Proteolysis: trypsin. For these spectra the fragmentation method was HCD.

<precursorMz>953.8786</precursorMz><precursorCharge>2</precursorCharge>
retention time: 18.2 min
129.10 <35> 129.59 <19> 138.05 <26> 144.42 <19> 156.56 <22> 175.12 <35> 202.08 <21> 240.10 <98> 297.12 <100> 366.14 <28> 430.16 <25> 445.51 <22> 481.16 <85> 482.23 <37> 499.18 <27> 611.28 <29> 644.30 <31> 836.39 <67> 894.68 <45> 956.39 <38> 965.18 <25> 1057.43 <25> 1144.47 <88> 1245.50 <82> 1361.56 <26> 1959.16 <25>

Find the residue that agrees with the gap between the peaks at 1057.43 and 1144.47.
It works out to 87.04, which fits serine (S) (residue mass 87.03).

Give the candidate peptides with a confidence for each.
[-17.0265]-QQGSDYTSTSEEEYGSR, 99%

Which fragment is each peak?
- 297.12: b3+
- 240.10: b2+
- 1144.47: y10+
- 481.16: b5-H2O+
- 956.39: y8+
- 482.23: y4+
- 175.12: y1+
- 366.14: b4-H2O+
- 499.18: b5+
- 1057.43: y9+

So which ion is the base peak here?
The ion b3+ accounts for m/z 297.12: the first 3 residues (QQG), charge 1+.

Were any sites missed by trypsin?
None present.

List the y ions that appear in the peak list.
y1, y4, y8, y9 and y10.